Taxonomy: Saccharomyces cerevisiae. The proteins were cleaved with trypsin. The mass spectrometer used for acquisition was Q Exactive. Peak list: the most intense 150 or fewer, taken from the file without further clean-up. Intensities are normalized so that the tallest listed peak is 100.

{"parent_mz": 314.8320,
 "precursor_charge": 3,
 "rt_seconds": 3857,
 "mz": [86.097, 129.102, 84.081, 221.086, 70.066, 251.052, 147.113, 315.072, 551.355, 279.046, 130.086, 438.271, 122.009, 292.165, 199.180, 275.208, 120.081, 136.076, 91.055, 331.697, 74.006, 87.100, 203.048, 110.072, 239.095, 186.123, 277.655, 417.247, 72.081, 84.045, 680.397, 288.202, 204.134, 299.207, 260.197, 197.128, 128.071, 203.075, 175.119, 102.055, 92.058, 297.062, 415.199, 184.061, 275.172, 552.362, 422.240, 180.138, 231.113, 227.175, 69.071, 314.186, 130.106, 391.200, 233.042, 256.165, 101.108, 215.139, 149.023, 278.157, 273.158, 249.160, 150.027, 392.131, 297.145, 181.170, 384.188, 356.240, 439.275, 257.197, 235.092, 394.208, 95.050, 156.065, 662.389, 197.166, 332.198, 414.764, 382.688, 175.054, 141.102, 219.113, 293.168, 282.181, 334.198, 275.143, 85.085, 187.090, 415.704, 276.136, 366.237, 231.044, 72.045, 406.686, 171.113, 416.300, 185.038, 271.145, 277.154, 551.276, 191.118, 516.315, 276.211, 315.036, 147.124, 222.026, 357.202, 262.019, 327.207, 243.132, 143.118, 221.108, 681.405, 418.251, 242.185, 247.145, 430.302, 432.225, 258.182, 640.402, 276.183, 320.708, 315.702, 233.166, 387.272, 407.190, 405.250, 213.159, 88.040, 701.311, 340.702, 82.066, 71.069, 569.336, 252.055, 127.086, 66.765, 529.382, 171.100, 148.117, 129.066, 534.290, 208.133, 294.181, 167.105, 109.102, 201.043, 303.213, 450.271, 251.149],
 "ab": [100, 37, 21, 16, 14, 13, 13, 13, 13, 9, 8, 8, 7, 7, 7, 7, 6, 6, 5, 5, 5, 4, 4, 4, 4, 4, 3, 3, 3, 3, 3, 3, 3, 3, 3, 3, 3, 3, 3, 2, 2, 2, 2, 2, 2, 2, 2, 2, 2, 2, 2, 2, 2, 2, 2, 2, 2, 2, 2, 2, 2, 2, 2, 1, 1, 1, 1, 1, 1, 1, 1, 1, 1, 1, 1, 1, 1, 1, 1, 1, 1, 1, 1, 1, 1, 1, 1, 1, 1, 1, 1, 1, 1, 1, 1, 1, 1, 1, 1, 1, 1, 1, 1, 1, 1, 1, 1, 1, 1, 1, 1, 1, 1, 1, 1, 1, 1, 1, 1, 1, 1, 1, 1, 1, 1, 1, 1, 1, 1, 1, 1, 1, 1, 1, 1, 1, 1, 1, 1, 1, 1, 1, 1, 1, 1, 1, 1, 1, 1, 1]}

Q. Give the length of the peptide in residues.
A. 7 residues.

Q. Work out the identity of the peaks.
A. 84.045 = immonium E-18 | 84.081 = immonium K-17 | 85.085 = immonium K-17 iso1 | 86.097 = immonium L/I | 87.100 = immonium L/I iso1 | 101.108 = immonium K | 102.055 = immonium E | 129.102 = y1-18 | 130.086 = y1-17 | 130.106 = y1-18 iso1 | 136.076 = immonium Y | 147.113 = y1 | 148.117 = y1 iso1 | 215.139 = internal EI-28 | 235.092 = a2 | 243.132 = internal EI | 249.160 = internal IY-28 | 251.052 = internal C[+45.9877]E-28 | 252.055 = internal C[+45.9877]E-28 iso1 | 257.197 = y2-18 | 258.182 = y2-17 | 275.208 = y2 | 276.183 = y4(2+) | 276.211 = y2 iso1 | 277.154 = internal IY | 279.046 = internal C[+45.9877]E | 292.165 = internal YK | 293.168 = internal YK iso1 | 331.697 = y5-18(2+) | 332.198 = y5-18(2+) iso1 | 340.702 = y5(2+) | 392.131 = b3 | 405.250 = internal IYK | 406.686 = y6-17(2+) | 407.190 = y6-17(2+) iso1 | 415.199 = y6(2+) | 415.704 = y6(2+) iso1 | 438.271 = y3 | 439.275 = y3 iso1 | 534.290 = internal EIYK | 551.355 = y4 | 552.362 = y4 iso1 | 662.389 = y5-18 | 680.397 = y5 | 681.405 = y5 iso1

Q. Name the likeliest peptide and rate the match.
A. LC[+45.9877]EIYKK
Confidence in the match: 99%
Other possibilities: none found

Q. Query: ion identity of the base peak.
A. At m/z 86.097: immonium L/I, corresponding to the immonium ion of leucine or isoleucine.

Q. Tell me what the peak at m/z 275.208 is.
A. m/z 275.208 represents y2, namely the last 2 residues (KK), charge 1+.

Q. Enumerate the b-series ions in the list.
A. b3.